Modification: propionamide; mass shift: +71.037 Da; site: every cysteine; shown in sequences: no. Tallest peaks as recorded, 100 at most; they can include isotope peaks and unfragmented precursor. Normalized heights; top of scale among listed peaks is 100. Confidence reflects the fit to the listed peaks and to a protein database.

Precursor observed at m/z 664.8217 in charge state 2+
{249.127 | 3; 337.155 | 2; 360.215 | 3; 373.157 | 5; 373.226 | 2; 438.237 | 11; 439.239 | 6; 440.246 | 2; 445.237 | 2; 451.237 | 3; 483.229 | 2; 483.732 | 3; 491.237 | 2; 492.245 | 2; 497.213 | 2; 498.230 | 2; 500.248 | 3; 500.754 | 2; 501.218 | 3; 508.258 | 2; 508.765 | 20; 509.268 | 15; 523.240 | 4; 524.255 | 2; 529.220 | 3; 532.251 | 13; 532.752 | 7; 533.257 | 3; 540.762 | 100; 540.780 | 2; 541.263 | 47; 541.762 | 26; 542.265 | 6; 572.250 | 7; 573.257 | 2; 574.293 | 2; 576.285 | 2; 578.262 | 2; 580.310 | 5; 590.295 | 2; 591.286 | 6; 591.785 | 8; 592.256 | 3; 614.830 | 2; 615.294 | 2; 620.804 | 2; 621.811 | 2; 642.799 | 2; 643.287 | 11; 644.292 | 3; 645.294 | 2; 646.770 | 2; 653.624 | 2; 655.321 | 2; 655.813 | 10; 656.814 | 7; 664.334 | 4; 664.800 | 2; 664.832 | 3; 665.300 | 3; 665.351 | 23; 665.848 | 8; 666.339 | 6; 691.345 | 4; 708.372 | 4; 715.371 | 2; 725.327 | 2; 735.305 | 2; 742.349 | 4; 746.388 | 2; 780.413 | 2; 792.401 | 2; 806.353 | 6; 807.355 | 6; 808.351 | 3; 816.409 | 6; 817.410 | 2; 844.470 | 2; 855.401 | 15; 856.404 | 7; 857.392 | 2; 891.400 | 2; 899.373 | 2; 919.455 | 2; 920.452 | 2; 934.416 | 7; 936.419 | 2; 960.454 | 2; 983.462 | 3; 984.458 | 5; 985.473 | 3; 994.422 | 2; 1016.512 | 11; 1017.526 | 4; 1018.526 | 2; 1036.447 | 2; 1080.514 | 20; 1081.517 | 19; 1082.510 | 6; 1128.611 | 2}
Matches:
  FTPQM[Oxidation]QAAYQK [99%]
Formula: C59H89N15O18S | Precursor mass error: +4.3 ppm | Backbone bonds with an ion: 7 of 10 | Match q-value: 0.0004 | From protein: Hemoglobin subunit delta (HBD, P02042) | Precursor neutral mass: 1327.629 Da | Peptide ends: one end was not made by the enzyme | Residues whose order the peaks leave open: Y9-K11
Ions assigned:
249.127 → b2
373.157 → internal PQM[Oxidation]
438.237 → y3
439.239 → y3 13C
440.246 → y3 13C2
492.245 → y4-17
508.765 → y9-64^2+
509.268 → y9-64^2+ 13C
532.251 → y9-17^2+
532.752 → y9-17^2+ 13C
533.257 → y9-17^2+ 13C2
540.762 → y9^2+
541.263 → y9^2+ 13C
541.762 → y9^2+ 13C2
542.265 → y9^2+ 13C3
572.250 → internal PQM[Oxidation]QA
573.257 → internal PQM[Oxidation]QA 13C
580.310 → y5
591.286 → y10^2+
591.785 → y10^2+ 13C
643.287 → internal PQM[Oxidation]QAA
644.292 → internal PQM[Oxidation]QAA 13C
645.294 → internal PQM[Oxidation]QAA 13C2
655.813 → prec-18^2+
691.345 → y6-17
708.372 → y6
855.401 → y7
856.404 → y7 13C
891.400 → b8
983.462 → y8
1016.512 → y9-64
1036.447 → b9-18
1080.514 → y9
1081.517 → y9 13C

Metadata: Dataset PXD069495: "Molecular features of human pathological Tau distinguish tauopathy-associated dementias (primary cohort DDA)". Organism(s): Homo sapiens. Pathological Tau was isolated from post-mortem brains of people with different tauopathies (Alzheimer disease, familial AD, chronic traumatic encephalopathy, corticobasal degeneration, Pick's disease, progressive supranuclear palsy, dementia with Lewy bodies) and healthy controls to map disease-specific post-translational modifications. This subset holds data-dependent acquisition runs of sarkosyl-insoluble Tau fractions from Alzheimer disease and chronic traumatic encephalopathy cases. Experimental condition: material: cerebral cortex; clinical group: Alzheimer disease; extract: sarkosyl-insoluble fraction. Digestion of the proteins employed trypsin. Instrument for these spectra: timsTOF Pro.